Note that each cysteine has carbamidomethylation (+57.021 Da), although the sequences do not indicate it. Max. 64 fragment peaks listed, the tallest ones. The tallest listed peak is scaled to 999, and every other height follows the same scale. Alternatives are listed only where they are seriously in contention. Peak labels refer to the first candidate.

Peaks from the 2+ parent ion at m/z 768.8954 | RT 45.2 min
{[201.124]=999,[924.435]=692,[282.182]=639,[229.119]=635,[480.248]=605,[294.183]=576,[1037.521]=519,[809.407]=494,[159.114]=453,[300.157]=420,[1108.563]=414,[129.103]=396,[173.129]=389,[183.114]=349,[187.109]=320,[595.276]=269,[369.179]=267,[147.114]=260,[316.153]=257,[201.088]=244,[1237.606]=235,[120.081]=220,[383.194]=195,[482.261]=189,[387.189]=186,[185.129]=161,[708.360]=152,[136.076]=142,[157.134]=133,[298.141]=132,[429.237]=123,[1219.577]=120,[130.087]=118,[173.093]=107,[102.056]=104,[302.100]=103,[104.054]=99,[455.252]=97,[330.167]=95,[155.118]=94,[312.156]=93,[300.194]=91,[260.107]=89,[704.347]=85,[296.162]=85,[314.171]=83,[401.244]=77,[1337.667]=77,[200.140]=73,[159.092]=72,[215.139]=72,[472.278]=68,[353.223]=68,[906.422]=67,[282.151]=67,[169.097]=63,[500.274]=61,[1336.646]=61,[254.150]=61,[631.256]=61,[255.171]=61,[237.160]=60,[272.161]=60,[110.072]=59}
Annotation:
102.056	E immonium
120.081	F immonium
129.103	y1-H2O
130.087	y1-NH3
147.114	y1
157.134	internal AL-CO
159.114	internal SV-CO
169.097	internal SV-H2O
173.093	internal EA-CO
173.129	a2
183.114	b2-H2O
185.129	internal AL
187.109	internal SV
201.088	internal EA
201.124	b2
215.139	internal TL
229.119	internal VE
282.182	b3-H2O
294.183	y2
296.162	internal EAL-H2O
298.141	internal SVE-H2O
300.157	internal VEA
300.194	b3
302.100	internal DGE
312.156	internal LDT-H2O
314.171	internal EAL
316.153	internal SVE
330.167	internal LDT
387.189	internal SVEA
401.244	a4
429.237	b4
472.278	a5
480.248	y4
482.261	b5-H2O
500.274	b5
595.276	y5
708.360	y6
809.407	y7
906.422	y8-H2O
924.435	y8
1037.521	y9
1108.563	y10
1237.606	y11
Assignment: LSVEALDTLDGEFK
Estimated probability: 0.99
Alternative assignments: none
Modified residues: none; Theoretical neutral mass: 1535.7719 Da; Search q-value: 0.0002

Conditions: Organism of origin: Salmo salar. The sample: material: blood serum. Cleavage enzyme: trypsin. Run on Q Exactive, fragmented with HCD.